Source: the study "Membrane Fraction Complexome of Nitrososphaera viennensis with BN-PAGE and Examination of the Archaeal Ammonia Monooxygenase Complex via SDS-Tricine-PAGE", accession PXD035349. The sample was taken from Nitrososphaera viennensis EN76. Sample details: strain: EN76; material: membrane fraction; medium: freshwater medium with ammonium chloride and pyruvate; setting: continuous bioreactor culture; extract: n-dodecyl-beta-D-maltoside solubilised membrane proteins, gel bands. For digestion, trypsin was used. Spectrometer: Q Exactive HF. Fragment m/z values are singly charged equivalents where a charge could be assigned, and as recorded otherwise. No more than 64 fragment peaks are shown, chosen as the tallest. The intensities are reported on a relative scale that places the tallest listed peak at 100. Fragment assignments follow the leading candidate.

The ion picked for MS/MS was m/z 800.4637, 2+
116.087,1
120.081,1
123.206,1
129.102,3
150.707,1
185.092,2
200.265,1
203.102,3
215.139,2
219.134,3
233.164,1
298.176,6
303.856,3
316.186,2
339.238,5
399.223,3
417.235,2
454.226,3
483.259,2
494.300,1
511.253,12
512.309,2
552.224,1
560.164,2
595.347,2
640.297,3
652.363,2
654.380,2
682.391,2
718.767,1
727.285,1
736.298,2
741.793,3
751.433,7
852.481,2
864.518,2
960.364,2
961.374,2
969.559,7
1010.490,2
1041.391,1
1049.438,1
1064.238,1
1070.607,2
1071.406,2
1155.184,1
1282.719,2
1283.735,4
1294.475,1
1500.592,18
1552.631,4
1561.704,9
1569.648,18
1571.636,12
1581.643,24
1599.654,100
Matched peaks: 219.134 is y2 | 969.559 is y9 | 1070.607 is y10 | 203.102 is b2 | 316.186 is b3 | 417.235 is b4 | 1282.719 is b12 | 185.092 is b2-H2O | 298.176 is b3-H2O | 399.223 is b4-H2O | 512.309 is b5-H2O | 682.391 is b13-H2O^2
Peptide call: TTLTLTPLKPTDVLS [0.90]
Elemental formula: C72H126N16O24
Monoisotopic mass: 1598.9131 Da
Matched intensity: 12%
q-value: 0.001
From protein: Uncharacterized protein (NVIE_016740, A0A060HS03)
Residues: 904-918
Organism: Nitrososphaera viennensis
Peptide ends: one end was not made by the enzyme